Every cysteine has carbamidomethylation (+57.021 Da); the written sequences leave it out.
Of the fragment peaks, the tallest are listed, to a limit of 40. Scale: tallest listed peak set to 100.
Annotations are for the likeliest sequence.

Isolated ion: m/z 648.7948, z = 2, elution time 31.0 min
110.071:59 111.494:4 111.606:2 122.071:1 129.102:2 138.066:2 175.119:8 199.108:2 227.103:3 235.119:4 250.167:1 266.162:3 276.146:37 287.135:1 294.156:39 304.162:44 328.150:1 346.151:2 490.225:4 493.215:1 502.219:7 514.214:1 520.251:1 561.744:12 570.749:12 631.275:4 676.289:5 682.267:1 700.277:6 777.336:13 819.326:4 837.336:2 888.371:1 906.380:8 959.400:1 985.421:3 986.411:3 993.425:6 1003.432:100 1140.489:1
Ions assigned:
1003.432 → y9
110.071 → immonium H
304.162 → y2
294.156 → b3
276.146 → b3-H2O
777.336 → y7
561.744 → b11++
570.749 → y10++
175.119 → y1
906.380 → y8
502.219 → y9++
993.425 → b10
676.289 → y6
235.119 → int(HP)
490.225 → y4
986.411 → y9-NH3
227.103 → int(PE)
266.162 → a3
985.421 → y9-H2O
129.102 → a2
199.108 → int(PE-CO)
520.251 → b5
514.214 → int(PETGE)
287.135 → y2-NH3
493.215 → y9-H2O++
888.371 → y8-H2O
1140.489 → y10
328.150 → int(PET)
Sequence: GVHPETGEADER [confident]
Modified residues: none; Error: +0.6 ppm; Observed mass: 1295.575 Da; Residues the ladder does not order: G1-V2, G7-E8, A9-D10

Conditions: Digestion protease: trypsin. Acquired on Orbitrap Exploris 480 with HCD.